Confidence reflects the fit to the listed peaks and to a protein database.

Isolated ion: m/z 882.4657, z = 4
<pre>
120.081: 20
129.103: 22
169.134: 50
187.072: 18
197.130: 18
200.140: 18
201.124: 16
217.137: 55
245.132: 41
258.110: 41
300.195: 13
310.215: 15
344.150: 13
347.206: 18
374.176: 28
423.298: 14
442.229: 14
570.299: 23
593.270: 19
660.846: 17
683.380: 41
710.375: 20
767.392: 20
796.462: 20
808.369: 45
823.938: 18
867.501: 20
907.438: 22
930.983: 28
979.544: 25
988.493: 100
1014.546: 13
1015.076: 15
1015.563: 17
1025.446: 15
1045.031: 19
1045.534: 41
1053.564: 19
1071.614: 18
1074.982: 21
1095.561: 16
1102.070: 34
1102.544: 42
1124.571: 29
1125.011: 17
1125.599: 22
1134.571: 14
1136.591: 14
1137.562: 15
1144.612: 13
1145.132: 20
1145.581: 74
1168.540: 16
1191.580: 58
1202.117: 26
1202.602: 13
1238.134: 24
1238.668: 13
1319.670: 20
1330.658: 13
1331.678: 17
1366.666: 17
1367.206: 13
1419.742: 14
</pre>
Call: LMEPVILAGEALSNIDVDIDVKGGGIVSQMDATR
Confidence: 99%
PTMs: none
Molecular formula: C151H256N40O52S2
Theoretical neutral mass: 3525.8059 Da
Error: +7.9 ppm
Bond coverage: 22 of 33
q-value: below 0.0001
Protein's organism: Methanococcus maripaludis
Residues whose order the peaks leave open: L1-M2, P4-V5, G9-E10, V17-D18, D20-V21, G24-I26, S28-Q29, M30-D31, A32-R34
Fragment assignments: 347.206 is y3 | 593.270 is y5 | 808.369 is y7 | 907.438 is y8 | 1134.571 is y11 | 1191.580 is y12 | 1319.670 is y13 | 767.392 is y15++ | 823.938 is y16++ | 930.983 is y18++ | 988.493 is y19++ | 1045.031 is y20++ | 1102.070 is y21++ | 1145.581 is y22++ | 1202.117 is y23++ | 1330.658 is y26++ | 245.132 is b2 | 374.176 is b3 | 570.299 is b5 | 683.380 is b6 | 796.462 is b7 | 867.501 is b8 | 1053.564 is b10 | 217.137 is a2 | 169.134 is internal PV-CO | 187.072 is internal GE | 197.130 is internal PV | 201.124 is internal LS | 258.110 is internal AGE | 300.195 is internal IVS | 310.215 is internal PVI | 423.298 is internal PVIL | 442.229 is internal NIDV | 1045.534 is y20++ isotope

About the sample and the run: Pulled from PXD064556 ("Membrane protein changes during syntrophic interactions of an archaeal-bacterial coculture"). Organisms in this study: Nitratidesulfovibrio vulgaris str. Hildenborough and Methanococcus maripaludis S2. Sample conditions: treatment: monoculture; material: whole cells; medium: CCMA medium, anaerobic, 37 °C; time: stationary phase. Proteolysis: trypsin. Acquired on Orbitrap Exploris 480 with HCD.